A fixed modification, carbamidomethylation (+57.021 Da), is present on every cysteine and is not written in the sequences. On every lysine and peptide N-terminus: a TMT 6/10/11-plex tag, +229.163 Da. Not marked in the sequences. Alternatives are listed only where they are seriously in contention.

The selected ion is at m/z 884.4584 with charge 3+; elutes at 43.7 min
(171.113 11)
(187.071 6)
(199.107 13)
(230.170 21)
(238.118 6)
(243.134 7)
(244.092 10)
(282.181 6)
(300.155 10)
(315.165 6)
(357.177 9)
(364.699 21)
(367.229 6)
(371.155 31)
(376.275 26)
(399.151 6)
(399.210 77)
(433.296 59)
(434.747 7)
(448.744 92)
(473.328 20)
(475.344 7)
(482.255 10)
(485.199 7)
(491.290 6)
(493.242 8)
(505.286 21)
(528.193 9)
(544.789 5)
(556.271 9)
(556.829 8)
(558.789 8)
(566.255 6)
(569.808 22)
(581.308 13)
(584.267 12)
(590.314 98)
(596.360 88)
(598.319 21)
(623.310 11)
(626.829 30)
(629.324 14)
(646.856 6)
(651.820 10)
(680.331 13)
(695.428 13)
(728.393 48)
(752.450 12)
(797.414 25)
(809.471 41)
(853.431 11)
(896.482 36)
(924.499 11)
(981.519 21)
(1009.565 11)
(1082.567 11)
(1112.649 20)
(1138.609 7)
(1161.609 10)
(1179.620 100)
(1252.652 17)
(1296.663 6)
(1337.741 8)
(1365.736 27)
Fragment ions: nothing assigned
ID: no reliable match

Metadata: The sample under study is from Oceanidesulfovibrio marinus. The protease used was trypsin. The peptide ions were fragmented by HCD; the mass spectrometer was Q Exactive Plus.